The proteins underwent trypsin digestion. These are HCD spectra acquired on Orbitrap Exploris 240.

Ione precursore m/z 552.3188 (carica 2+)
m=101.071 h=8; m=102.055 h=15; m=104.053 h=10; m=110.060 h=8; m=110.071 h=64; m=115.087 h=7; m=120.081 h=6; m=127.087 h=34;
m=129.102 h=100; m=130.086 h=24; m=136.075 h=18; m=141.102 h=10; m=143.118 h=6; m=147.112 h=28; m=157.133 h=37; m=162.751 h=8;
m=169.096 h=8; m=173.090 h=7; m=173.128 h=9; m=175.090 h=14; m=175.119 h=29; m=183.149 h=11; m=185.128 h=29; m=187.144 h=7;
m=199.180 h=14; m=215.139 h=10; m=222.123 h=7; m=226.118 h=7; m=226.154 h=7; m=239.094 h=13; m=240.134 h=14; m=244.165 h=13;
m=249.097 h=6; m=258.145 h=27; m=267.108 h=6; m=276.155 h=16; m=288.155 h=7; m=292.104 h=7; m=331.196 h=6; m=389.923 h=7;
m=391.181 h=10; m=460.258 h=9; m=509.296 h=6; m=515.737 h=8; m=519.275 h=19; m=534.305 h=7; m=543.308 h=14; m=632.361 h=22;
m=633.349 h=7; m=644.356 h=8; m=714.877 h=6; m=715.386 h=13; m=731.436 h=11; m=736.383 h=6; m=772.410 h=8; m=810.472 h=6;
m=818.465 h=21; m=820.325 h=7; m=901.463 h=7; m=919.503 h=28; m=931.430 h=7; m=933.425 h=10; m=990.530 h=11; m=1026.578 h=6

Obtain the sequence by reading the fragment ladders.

Precursor: m/z 552.3188; charge: 2+; neutral mass: 1102.623 Da.

The y series goes from the C-terminus, and its starting value is water plus a proton (19.018):
y1 147.112: +128.094 = K
y2 276.155: +129.043 = E
y3 391.181: +115.026 = D
y4 519.275: +128.094 = K
y5 632.361: +113.086 = L/I
y6 731.436: +99.075 = V
y7 818.465: +87.029 = S
y8 919.503: +101.038 = T
y9 990.530: +71.027 = A
Gap between the last y ion and the whole peptide (MH+): 113.10 = L/I

Spectrum assigned to LATSVLKDEK (calc. 1102.623 Da). The mass differences alone cannot distinguish L from I.

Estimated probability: 0.99
Marked peaks: 102.055 -> immonium E, 129.102 -> y(1)-H2O, 130.086 -> y(1)-NH3, 147.112 -> y(1), 157.133 -> a(2), 185.128 -> b(2), 258.145 -> y(2)-H2O, 276.155 -> y(2), 288.155 -> internal TSV, 391.181 -> y(3), 460.258 -> y(8) 2+, 519.275 -> y(4), 543.308 -> precursor-H2O 2+, 632.361 -> y(5), 731.436 -> y(6), 810.472 -> b(8)-H2O, 818.465 -> y(7), 919.503 -> y(8), 990.530 -> y(9)